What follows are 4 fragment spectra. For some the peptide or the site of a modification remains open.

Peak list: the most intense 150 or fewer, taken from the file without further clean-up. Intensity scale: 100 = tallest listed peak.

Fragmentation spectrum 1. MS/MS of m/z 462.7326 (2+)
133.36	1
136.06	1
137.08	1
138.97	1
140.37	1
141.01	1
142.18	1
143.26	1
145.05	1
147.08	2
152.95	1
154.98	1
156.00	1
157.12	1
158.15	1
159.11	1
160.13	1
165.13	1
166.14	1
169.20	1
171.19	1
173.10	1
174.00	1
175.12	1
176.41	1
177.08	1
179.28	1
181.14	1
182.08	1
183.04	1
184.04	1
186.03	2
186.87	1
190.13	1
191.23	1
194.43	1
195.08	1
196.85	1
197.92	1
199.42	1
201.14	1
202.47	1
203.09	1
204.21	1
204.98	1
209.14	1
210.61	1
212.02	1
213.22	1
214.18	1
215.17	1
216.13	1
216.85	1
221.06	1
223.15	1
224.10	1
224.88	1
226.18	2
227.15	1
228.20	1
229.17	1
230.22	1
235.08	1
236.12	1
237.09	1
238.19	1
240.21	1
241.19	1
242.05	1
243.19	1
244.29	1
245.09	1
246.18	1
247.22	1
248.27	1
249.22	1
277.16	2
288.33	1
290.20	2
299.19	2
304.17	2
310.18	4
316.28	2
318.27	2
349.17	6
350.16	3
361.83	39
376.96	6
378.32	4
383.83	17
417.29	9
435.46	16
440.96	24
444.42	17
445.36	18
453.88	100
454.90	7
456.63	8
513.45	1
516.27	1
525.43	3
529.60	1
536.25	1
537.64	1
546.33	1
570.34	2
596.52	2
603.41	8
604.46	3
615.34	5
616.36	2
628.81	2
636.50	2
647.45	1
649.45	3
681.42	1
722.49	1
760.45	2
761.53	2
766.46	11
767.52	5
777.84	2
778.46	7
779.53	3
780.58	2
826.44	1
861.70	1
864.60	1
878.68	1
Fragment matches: y2 +YK at 310.18, y5 +GHV at 603.41, y6 +Y at 766.46, y6 2+ at 383.83, b6 at 615.34, b7 +Y at 778.46, precursor-H2O 2+ at 453.88, y5 iso1 at 604.46, b6 iso1 at 616.36, y6 iso1 at 767.52, b7 iso1 at 779.53
Peptide call: GTYGHVYK (confidence 90%)
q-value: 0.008 | Order not fixed by the main ion series: G1-T2, G4-V6

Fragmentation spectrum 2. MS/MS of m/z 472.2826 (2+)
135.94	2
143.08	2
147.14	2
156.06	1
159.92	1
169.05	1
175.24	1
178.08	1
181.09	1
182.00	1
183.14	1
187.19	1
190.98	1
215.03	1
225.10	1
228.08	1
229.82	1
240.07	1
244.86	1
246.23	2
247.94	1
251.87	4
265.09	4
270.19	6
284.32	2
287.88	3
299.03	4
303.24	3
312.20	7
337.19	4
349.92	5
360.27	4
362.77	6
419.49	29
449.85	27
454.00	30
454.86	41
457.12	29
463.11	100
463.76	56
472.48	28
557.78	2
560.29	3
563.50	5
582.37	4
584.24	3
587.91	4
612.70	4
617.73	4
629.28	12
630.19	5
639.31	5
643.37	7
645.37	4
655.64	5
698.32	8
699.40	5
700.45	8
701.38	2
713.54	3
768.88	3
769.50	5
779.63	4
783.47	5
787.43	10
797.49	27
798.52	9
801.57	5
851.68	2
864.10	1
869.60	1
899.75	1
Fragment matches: -
Peptide call: unidentified

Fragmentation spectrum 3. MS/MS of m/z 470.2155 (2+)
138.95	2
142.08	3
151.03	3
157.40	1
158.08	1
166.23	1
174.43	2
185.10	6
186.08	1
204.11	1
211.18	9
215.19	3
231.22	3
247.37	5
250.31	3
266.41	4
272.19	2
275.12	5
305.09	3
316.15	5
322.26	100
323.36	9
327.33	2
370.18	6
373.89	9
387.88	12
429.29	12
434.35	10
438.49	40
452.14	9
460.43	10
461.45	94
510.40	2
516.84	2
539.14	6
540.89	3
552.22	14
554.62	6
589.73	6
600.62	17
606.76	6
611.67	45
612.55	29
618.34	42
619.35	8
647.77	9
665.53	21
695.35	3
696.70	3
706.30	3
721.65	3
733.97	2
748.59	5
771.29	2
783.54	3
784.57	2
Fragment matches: -
Peptide call: unidentified

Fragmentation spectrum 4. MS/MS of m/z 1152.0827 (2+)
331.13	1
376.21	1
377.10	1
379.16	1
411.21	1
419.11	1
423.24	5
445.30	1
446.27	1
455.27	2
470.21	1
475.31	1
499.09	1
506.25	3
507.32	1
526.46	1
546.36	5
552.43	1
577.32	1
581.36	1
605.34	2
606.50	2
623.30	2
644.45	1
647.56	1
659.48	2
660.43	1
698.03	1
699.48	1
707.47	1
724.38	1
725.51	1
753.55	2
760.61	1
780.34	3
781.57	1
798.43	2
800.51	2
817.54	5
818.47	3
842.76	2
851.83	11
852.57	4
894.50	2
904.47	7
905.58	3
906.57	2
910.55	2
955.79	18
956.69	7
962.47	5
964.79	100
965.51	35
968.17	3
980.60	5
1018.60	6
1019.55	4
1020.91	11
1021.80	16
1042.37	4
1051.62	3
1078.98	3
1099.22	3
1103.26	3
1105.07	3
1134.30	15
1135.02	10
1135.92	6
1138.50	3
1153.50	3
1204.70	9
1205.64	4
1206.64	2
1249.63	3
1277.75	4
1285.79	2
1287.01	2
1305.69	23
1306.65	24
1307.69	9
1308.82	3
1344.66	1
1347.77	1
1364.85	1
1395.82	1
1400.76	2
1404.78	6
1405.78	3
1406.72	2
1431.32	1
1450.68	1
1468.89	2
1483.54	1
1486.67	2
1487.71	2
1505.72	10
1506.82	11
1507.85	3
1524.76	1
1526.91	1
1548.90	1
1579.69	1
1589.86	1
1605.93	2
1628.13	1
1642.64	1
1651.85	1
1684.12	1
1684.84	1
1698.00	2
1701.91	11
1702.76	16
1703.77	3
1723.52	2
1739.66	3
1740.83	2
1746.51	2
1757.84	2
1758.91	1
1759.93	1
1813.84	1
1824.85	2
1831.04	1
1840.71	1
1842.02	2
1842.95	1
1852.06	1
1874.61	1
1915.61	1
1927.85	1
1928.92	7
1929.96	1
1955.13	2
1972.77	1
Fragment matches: -
Peptide call: no confident match

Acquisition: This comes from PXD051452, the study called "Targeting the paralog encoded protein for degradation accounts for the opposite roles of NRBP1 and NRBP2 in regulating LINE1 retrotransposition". Sample: Homo sapiens. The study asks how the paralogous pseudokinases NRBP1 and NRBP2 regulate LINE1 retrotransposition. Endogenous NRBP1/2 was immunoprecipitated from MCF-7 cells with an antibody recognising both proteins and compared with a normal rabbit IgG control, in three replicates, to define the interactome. For digestion, trypsin was used. The fragment scans are low resolution (about ±0.5 m/z).